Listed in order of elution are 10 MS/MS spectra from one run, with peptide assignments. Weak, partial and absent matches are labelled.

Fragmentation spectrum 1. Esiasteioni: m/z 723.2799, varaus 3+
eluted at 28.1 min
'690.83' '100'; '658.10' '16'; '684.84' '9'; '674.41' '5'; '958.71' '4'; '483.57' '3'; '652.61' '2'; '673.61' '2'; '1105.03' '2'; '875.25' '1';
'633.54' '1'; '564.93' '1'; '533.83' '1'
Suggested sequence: T[Phospho]AS[Phospho]EGS[Phospho]EAETPEAPKQPAK
Match confidence: 25%
Also possible: TAS[Phospho]EGS[Phospho]EAET[Phospho]PEAPKQPAK (confidence 20%); T[Phospho]ASEGS[Phospho]EAET[Phospho]PEAPKQPAK (confidence 10%); T[Phospho]AS[Phospho]EGSEAET[Phospho]PEAPKQPAK (confidence 10%); another sequence or form (confidence 35%)
Assigned peaks, taking the likeliest candidate: p-98^3 (690.83); y17^2 (958.71); y9^2 (483.57); b8-98 (875.25)

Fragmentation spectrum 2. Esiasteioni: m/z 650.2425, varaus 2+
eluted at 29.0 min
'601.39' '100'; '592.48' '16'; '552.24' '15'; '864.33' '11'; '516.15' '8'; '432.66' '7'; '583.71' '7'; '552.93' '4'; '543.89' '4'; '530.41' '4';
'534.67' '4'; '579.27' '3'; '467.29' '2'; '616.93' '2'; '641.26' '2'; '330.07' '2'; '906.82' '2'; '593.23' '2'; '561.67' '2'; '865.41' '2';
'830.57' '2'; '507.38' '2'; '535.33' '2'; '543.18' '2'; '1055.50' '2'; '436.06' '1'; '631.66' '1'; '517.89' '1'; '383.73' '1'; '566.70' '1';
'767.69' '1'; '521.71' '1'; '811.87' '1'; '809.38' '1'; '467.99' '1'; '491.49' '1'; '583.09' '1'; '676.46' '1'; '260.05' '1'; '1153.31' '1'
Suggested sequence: S[Phospho]TS[Phospho]PS[Phospho]PSRLK
Match confidence: 55%
Also possible: S[Phospho]TS[Phospho]PSPS[Phospho]RLK (confidence 40%)
Source protein: U4/U6.U5 small nuclear ribonucleoprotein 27 kDa protein (Snrnp27, Q8K194); Taxon: Mus musculus
Assigned peaks, taking the likeliest candidate: p-98^2 (601.39); y7 (864.33); y8^2 or b4-17 (516.15); y7^2 (432.66); y8-98^2 (467.29); p-18^2 (641.26); y7 13C (865.41)

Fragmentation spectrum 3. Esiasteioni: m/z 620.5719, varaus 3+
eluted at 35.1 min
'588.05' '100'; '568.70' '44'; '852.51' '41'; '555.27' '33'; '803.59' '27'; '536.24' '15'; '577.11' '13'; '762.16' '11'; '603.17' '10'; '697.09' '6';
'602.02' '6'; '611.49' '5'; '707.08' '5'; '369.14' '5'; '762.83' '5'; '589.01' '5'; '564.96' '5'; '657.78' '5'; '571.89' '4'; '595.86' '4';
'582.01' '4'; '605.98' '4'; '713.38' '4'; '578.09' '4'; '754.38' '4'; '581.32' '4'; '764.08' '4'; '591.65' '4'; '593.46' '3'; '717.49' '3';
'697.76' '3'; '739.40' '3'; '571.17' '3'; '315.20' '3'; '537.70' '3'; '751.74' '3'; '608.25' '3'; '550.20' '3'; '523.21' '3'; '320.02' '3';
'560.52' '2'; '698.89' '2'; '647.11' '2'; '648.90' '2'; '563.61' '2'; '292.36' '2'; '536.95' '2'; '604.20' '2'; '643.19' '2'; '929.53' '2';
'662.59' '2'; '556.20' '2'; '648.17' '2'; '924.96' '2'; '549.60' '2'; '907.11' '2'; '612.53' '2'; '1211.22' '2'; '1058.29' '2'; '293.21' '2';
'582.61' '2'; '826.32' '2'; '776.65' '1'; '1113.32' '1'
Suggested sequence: GVYQKAS[Phospho]DS[Phospho]DLS[Phospho]PPR
Match confidence: 90%
Mods: phosphorylation on S7, phosphorylation on S9 and phosphorylation on S12; Elemental formula: C69H113N20O34P3; Precursor error: -0.1 ppm; Matched intensity: 55%; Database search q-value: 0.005; Source protein: BUD13 homolog (Bud13, Q8R149); Taxon: Mus musculus
Assigned peaks: p-98^3 (588.05); y13^3 (568.70); y13^2 (852.51); y13-98^2 (803.59); y4 (536.24); y12-18^2 or y12-17^2 (762.16); y3 (369.14); y11-98^2 (657.78); b3 (320.02); b8 (929.53)

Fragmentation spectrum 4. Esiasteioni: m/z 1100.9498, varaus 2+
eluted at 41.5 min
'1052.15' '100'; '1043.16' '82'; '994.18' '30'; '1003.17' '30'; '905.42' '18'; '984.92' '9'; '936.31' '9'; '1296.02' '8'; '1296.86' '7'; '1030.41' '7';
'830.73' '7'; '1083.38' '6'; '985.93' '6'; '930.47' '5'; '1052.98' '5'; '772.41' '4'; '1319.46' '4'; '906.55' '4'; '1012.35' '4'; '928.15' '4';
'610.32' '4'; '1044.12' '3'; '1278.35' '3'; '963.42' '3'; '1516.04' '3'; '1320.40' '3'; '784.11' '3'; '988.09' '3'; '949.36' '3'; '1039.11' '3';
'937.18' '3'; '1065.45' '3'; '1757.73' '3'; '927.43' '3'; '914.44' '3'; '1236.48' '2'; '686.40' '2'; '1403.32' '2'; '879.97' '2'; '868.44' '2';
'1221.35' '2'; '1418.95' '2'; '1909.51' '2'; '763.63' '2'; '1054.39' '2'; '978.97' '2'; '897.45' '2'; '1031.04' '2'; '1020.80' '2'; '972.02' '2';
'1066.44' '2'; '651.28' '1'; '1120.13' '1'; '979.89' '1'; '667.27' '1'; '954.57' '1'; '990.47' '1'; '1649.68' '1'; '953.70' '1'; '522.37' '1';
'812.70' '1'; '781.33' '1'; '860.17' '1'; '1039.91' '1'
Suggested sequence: AC[Carbamidomethyl]PDLQLS[Phospho]ATS[Phospho]ISSGPT[Phospho]KK
Match confidence: 30%
Also possible: AC[Carbamidomethyl]PDLQLS[Phospho]AT[Phospho]SISSGPT[Phospho]KK (confidence 15%); AC[Carbamidomethyl]PDLQLS[Phospho]ATS[Phospho]ISS[Phospho]GPTKK (confidence 15%); AC[Carbamidomethyl]PDLQLS[Phospho]ATS[Phospho]IS[Phospho]SGPTKK (confidence 10%); another sequence or form (confidence 30%)
Assigned peaks, taking the likeliest candidate: p-98^2 (1052.15); y17-98^2 (936.31); y15-98^2 (830.73); b12-98 (1319.46); y5 (610.32); b12-98 13C (1320.40); y7 (784.11); y18^2 (1065.45); y15 (1757.73); y11 (1236.48); y7-98 (686.40); y8 (897.45)

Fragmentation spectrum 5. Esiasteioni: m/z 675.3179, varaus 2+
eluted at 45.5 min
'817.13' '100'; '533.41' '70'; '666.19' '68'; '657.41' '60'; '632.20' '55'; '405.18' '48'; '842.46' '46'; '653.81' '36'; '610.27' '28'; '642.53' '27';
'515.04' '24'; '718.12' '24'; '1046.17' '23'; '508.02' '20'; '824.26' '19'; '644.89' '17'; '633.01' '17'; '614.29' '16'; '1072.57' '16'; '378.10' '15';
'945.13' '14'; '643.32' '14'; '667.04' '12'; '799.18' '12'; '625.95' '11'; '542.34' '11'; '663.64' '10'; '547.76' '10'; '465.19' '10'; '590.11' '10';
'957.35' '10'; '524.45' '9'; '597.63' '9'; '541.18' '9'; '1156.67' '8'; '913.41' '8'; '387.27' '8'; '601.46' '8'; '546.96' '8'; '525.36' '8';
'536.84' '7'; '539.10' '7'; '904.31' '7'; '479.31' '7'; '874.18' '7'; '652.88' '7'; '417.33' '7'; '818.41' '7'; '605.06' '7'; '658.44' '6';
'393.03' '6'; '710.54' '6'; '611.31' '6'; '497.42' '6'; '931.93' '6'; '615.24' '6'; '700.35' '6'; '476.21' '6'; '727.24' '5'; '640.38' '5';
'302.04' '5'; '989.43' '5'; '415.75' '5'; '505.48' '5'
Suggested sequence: [Carbamyl]-SFDDPIVQTER
Match confidence: 90%
Mods: carbamylation on the N-terminus; Elemental formula: C57H88N16O22; Precursor error: -3.5 ppm; Matched intensity: 60%; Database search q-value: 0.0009; Source protein: Heat shock 70 kDa protein 4L (Hspa4l, P48722); Taxon: Mus musculus
Assigned peaks: b7 (817.13); y4 (533.41); p-18^2 (666.19); y5 (632.20); y3 (405.18); y7 (842.46); y10^2 (610.27); y4-18 (515.04); b6 (718.12); b9 (1046.17); b4 (508.02); y7-18 (824.26); y5 13C (633.01); y5-18 (614.29); y9 (1072.57); b8 (945.13); b7-18 (799.18); y8 (957.35); y9^2 (536.84); y8^2 (479.31); b5 (605.06); b3 (393.03); b6-18 (700.35); y6-18 (727.24)

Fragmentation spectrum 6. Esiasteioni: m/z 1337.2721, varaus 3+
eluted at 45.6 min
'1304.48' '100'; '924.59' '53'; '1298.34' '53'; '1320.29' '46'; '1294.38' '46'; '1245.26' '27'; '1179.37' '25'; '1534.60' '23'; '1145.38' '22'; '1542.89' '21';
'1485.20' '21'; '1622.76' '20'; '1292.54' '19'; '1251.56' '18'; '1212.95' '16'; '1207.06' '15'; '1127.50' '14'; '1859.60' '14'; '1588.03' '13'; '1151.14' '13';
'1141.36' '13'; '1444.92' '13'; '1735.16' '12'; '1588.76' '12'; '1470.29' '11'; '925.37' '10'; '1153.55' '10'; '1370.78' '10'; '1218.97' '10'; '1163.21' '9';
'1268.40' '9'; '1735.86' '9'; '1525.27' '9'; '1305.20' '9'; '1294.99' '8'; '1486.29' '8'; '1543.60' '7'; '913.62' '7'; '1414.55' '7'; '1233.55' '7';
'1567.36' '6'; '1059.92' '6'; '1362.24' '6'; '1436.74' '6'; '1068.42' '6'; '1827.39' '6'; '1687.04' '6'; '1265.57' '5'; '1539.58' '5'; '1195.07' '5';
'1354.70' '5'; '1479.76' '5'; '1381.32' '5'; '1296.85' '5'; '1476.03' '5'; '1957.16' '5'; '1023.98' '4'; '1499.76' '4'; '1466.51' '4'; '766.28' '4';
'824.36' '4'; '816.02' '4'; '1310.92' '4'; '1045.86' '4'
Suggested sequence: GAEPSPGGT[Phospho]PQPSRPGS[Phospho]PTGPPEVITEDTQPPQLGQER at M+1
Match confidence: 30%
Also possible: GAEPSPGGT[Phospho]PQPS[Phospho]RPGSPTGPPEVITEDTQPPQLGQER at M+1 (confidence 25%); GAEPS[Phospho]PGGTPQPSRPGS[Phospho]PTGPPEVITEDTQPPQLGQER at M+1 (confidence 10%); GAEPS[Phospho]PGGTPQPS[Phospho]RPGSPTGPPEVITEDTQPPQLGQER at M+1 (confidence 10%); another sequence or form (confidence 25%)
Assigned peaks, taking the likeliest candidate: p-98^3 (1304.48); y8 (924.59); y36^3 (1294.38); b30-18^2 or b30-17^2 (1534.60); y21^2 or b13-98 (1145.38); b31-98^2 (1542.89); b17-98 (1622.76); y11-17 or y35^3 (1251.56); b25-98^2 (1207.06); y29^2 (1588.03); b29-18^2 (1470.29); y10 (1153.55); y34^3 or y35-98^3 (1218.97); y11 (1268.40); y32^2 (1735.86); b27-18^2 (1362.24); y35-98^2 (1827.39); y32-98^2 (1687.04); y27^2 (1476.03)

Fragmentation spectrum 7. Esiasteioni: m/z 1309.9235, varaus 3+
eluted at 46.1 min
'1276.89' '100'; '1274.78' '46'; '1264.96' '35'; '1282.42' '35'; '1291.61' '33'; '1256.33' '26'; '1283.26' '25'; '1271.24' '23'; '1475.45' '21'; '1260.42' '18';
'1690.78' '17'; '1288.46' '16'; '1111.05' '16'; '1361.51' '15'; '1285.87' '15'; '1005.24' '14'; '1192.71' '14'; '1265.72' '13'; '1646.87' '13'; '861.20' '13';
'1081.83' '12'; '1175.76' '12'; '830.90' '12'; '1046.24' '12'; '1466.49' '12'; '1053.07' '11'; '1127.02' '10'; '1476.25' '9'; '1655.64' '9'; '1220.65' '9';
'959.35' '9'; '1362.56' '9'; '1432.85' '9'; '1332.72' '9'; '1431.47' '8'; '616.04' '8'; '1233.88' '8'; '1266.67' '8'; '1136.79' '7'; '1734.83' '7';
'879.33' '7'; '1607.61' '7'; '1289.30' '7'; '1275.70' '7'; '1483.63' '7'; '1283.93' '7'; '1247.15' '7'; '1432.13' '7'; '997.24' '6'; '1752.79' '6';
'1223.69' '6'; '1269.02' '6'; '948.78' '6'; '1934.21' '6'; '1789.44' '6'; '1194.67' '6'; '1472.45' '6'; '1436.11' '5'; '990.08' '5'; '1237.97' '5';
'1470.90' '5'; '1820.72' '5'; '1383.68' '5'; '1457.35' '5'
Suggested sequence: YSPTS[Phospho]PTYSPTTPKYS[Phospho]PTSPTYSPTSPVYTPTSPK at M+2
Match confidence: 35%
Also possible: YS[Phospho]PTSPTYSPTTPKYS[Phospho]PTSPTYSPTSPVYTPTSPK at M+2 (confidence 35%); YSPTSPTYS[Phospho]PTTPKYS[Phospho]PTSPTYSPTSPVYTPTSPK at M+2 (confidence 5%); YSPT[Phospho]SPTYSPTTPKYSPTS[Phospho]PTYSPTSPVYTPTSPK at M+2 (confidence 5%); another sequence or form (confidence 20%)
Assigned peaks, taking the likeliest candidate: p-98^3 (1276.89); y12 (1274.78); y23^2 (1282.42); y27^2 (1475.45); y13 (1361.51); b21-18^2 (1192.71); y30-18^2 (1646.87); b9-18 (1046.24); y30^2 (1655.64); b8-18 or b17-98^2 (959.35); y24^2 (1332.72); y26^2 (1431.47); b5 (616.04); b15-17 (1734.83); b8-98 (879.33); y12 13C (1275.70); y24-98^2 (1283.93); b16-98 (1820.72)

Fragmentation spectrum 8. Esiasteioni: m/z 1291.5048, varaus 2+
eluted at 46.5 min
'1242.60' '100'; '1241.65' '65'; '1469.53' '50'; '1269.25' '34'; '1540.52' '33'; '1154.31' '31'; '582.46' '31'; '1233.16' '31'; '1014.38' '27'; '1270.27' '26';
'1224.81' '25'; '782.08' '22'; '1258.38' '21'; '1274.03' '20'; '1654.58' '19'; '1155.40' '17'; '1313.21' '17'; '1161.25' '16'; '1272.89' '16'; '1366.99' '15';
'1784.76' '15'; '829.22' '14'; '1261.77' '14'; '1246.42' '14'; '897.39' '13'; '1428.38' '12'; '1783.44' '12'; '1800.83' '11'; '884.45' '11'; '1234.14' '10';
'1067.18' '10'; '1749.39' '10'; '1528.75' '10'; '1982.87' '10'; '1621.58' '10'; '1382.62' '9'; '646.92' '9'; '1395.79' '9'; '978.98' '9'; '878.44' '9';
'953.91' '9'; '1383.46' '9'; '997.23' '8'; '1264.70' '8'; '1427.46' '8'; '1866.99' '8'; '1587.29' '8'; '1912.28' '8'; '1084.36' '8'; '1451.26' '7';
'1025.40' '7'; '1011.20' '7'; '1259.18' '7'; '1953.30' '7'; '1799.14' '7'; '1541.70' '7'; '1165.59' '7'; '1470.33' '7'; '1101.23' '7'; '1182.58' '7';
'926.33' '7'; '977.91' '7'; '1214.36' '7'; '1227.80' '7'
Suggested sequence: NES[Phospho]EEEENASLDEQDSLGAC[Carbamidomethyl]FK at M+1
Match confidence: 98%
Mods: phosphorylation on S3 and carbamidomethylation on C20; Elemental formula: C100H154N27O49PS; Matched intensity: 46%; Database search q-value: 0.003; Source protein: Histone lysine demethylase PHF8 (Phf8, Q80TJ7); Taxon: Mus musculus
Assigned peaks: p-98^2 (1241.65); y13 (1469.53); y11 (1269.25); y14 (1540.52); y10 (1154.31); y5 (582.46); b9-98 (1014.38); y11 13C (1270.27); y7 (782.08); y15 (1654.58); y10 13C (1155.40); b7-98 (829.22); y8 (897.39); y16 (1783.44); y12 (1382.62); y12 13C (1383.46); b12 (1427.46); a9 (1084.36); y9 (1025.40); y14 13C (1541.70); y13 13C (1470.33); b10-98 (1101.23); b11-98 (1214.36)

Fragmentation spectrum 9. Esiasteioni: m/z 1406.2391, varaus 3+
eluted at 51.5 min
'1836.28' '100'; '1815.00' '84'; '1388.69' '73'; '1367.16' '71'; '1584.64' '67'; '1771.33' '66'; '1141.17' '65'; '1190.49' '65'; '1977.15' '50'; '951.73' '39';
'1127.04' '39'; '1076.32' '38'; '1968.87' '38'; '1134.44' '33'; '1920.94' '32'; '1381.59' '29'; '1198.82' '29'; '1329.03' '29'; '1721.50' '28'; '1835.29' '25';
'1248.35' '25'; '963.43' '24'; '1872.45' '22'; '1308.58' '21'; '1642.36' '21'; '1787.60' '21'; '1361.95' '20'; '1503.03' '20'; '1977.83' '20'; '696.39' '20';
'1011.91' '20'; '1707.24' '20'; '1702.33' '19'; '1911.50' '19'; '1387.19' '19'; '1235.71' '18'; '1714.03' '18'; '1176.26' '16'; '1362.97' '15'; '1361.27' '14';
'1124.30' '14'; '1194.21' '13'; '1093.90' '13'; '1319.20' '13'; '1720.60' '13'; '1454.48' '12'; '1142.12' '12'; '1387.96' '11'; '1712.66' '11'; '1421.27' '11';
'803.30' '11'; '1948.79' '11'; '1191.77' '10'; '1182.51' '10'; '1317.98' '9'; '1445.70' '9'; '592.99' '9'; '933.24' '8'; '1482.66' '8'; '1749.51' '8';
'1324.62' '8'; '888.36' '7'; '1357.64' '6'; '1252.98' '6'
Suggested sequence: GADEDVDTFRQES[Phospho]QENSYDIDQGNLNFDEEPSDLQD at M+2
Match confidence: 35%
Also possible: GADEDVDTFRQESQENS[Phospho]YDIDQGNLNFDEEPSDLQD at M+2 (confidence 25%); GADEDVDTFRQESQENSY[Phospho]DIDQGNLNFDEEPSDLQD at M+2 (confidence 10%); GADEDVDT[Phospho]FRQESQENSYDIDQGNLNFDEEPSDLQD at M+2 (confidence 10%); another sequence or form (confidence 20%)
Source protein: Radial spoke head 1 homolog (Rsph1, Q8VIG3); Taxon: Mus musculus
Assigned peaks, taking the likeliest candidate: y30^2 (1815.00); b24-18^2 (1388.69); b27^2 (1584.64); b30^2 (1771.33); b20^2 (1190.49); b34^2 (1977.15); b16^2 (951.73); b18^2 (1076.32); b33^2 (1920.94); b21^2 (1248.35); y11 (1308.58); b28^2 (1642.36); b15 (1787.60); y15 (1720.60); b25^2 (1454.48); y7 or b8 (803.30); y17 (1948.79)

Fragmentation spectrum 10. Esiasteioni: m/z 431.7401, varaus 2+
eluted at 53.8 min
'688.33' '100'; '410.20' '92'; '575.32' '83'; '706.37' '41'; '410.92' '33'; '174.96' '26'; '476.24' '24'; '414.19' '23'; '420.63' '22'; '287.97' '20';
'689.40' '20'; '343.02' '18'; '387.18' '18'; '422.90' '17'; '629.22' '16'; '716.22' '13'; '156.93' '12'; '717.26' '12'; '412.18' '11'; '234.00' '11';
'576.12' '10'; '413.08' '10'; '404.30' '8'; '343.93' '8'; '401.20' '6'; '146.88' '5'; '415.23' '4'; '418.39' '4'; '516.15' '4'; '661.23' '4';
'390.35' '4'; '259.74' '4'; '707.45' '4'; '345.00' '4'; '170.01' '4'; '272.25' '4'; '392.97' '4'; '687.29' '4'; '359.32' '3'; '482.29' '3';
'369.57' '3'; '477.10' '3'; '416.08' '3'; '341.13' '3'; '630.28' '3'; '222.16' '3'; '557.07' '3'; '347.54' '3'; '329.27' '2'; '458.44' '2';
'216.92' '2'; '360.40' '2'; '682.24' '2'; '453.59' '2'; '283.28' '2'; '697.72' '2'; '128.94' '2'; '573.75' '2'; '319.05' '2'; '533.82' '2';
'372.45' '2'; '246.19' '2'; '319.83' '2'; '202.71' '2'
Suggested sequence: [Carbamyl]-MLVELSK
Match confidence: 90%
Mods: carbamylation on the N-terminus; Elemental formula: C37H67N9O12S; Precursor error: +3.1 ppm; Matched intensity: 48%; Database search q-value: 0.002; Source protein: T-complex protein 1 subunit delta (Cct4, P80315); Taxon: Mus musculus
Assigned peaks: y6 (688.33); y5 (575.32); b1 (174.96); y4 (476.24); b2 (287.97); y6 13C (689.40); b3 (387.18); p-18^2 (422.90); b5 (629.22); b6 (716.22); y2 (234.00); y5 13C (576.12); b4 (516.15); y4 13C (477.10); b5 13C (630.28)

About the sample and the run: This one is from Mus musculus. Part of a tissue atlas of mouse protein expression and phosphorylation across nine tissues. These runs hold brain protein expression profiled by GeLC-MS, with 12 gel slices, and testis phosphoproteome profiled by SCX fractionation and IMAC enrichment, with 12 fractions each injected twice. Sample conditions: run type: fraction series; material: testis; extract: phosphopeptides, SCX-IMAC enrichment; fraction: 3. Protease for the digest: trypsin. Instrument = LTQ Orbitrap; fragmentation = CID. Low-resolution MS/MS; allow 0.5 m/z on fragment masses.